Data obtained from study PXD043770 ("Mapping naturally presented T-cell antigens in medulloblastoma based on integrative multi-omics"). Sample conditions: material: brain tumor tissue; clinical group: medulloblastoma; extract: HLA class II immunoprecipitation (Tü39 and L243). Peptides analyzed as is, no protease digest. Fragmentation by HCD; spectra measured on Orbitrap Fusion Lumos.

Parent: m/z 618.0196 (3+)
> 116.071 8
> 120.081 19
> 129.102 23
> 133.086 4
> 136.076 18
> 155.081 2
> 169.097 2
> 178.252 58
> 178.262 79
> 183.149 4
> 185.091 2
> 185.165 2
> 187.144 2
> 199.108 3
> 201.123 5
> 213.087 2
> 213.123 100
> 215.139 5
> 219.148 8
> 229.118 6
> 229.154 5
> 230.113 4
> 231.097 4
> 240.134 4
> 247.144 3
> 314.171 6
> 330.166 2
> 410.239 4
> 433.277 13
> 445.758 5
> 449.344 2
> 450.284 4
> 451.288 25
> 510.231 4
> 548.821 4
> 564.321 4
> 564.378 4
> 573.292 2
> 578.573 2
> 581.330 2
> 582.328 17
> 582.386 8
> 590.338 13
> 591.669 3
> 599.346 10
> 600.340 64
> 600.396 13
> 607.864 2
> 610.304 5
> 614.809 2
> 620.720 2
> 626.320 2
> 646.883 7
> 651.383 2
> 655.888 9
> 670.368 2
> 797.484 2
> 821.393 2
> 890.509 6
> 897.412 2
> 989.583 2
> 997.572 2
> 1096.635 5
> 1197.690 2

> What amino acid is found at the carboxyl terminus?
Proline, symbol P.

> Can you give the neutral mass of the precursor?
Using (m/z − 1.00728) × 3, the mass is 1851.037 Da.

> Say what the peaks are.
116.071: y1+
213.123: y2+
314.171: y3+
599.346: b5+
797.484: b7+
997.572: b9+
1096.635: b10+
548.821: b10++
1197.690: b11+
655.888: b12++
582.328: b5-NH3+
590.338: b11-H2O++
646.883: b12-H2O++
330.166: internal VET

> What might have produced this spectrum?
VNKKEVVEAVTIVETPP
Confidence in the match: almost certain